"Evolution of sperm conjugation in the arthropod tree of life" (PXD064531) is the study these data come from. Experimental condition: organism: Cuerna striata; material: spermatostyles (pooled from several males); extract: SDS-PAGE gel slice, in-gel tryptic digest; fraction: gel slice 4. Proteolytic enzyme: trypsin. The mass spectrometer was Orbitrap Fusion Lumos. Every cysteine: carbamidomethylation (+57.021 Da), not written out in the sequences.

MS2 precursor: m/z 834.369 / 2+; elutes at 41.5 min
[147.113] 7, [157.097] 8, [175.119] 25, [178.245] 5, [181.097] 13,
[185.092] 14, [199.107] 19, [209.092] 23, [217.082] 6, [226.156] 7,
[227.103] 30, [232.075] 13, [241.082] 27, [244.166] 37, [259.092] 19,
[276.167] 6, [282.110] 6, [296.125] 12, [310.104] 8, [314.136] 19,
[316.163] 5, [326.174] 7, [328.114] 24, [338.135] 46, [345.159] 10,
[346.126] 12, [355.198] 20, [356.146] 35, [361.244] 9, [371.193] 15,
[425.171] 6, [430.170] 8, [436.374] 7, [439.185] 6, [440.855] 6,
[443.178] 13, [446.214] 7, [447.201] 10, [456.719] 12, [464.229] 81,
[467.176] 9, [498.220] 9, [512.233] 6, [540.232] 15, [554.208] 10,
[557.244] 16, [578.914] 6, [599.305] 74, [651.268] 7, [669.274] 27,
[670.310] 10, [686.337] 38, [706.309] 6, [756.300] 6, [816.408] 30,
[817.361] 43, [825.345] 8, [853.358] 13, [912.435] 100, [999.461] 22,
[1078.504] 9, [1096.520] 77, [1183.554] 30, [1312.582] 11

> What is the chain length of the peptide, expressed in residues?
Number of residues: 15.

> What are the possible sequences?
EPEESPSPESPEEPK
Confidence in the match: confident, 99%

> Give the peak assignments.
* 147.113 = y1
* 157.097 = int. SP-CO
* 185.092 = int. SP
* 199.107 = a2
* 209.092 = b2-H2O
* 217.082 = int. ES
* 226.156 = y2-H2O
* 227.103 = b2
* 241.082 = int. EE-H2O
* 244.166 = y2
* 259.092 = int. EE
* 296.125 = int. ESP-H2O
* 314.136 = int. ESP
* 328.114 = int. EES-H2O
* 338.135 = b3-H2O
* 346.126 = int. EES
* 355.198 = y3-H2O
* 356.146 = b3
* 443.178 = int. PEES
* 456.719 = y8++
* 467.176 = b4-H2O
* 498.220 = int. PSPES
* 540.232 = int. PEESP
* 554.208 = b5-H2O
* 599.305 = y5
* 651.268 = b6-H2O
* 669.274 = b6
* 686.337 = y6
* 756.300 = b7
* 853.358 = b8
* 912.435 = y8
* 999.461 = y9
* 1078.504 = y10-H2O
* 1096.520 = y10
* 1183.554 = y11
* 1312.582 = y12

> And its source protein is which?
Uncharacterized protein (g.16097, A0A1B6G5A7, Cuerna arida), residues 43 to 57.

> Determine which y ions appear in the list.
y1, y2, y5, y6, y8, y9, y10, y11 and y12.

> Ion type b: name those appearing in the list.
b2, b3, b6, b7 and b8.

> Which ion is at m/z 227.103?
At m/z 227.103: b2, corresponding to the first 2 residues (EP), charge 1+.